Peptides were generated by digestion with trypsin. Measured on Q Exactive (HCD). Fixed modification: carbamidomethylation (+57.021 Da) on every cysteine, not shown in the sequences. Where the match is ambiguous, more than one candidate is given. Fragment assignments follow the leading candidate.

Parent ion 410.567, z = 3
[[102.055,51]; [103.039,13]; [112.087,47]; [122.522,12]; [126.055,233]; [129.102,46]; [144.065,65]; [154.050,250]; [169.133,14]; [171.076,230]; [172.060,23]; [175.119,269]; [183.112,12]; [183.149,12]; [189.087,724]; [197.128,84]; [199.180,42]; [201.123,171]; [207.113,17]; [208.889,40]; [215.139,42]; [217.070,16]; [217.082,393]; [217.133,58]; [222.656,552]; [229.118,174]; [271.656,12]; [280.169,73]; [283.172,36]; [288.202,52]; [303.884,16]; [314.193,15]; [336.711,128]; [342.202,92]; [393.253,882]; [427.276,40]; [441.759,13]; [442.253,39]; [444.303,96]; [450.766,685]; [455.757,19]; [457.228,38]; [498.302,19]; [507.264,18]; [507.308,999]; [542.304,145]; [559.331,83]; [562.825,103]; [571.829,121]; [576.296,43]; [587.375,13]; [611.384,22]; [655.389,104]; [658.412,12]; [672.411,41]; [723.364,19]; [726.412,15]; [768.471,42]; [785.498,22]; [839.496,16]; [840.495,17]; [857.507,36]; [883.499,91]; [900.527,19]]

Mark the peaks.
175.119 is y1 +R; 444.303 is y3 +IR; 222.656 is y3++; 559.331 is y4 +N[+0.9840]; 280.169 is y4++; 672.411 is y5 +L; 336.711 is y5++; 785.498 is y6 +L; 393.253 is y6++; 900.527 is y7 +D; 450.766 is y7++; 507.308 is y8++ +I; 571.829 is y9++ +E; 217.082 is b2 +SE; 314.193 is y2-NH3; 427.276 is y3-NH3; 542.304 is y4-NH3; 271.656 is y4-NH3++; 655.389 is y5-NH3; 768.471 is y6-NH3; 883.499 is y7-NH3; 441.759 is y7-H2O++; 442.253 is y7-NH3++; 498.302 is y8-H2O++; 562.825 is y9-H2O++; 189.087 is a2; 201.123 is internal ID-CO; 229.118 is internal ID; 342.202 is internal IDL; 457.228 is internal DLLN[+0.9840]; 102.055 is immonium E; 112.087 is immonium R-NH3

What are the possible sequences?
SEIDLLN[+0.9840]IRR [firm, 99%]

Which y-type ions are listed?
y1, y3, y4, y5, y6, y7, y8 and y9.

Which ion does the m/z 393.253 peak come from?
What appears at m/z 393.253 is y6++, namely the last 6 residues (LLNIRR), charge 2+.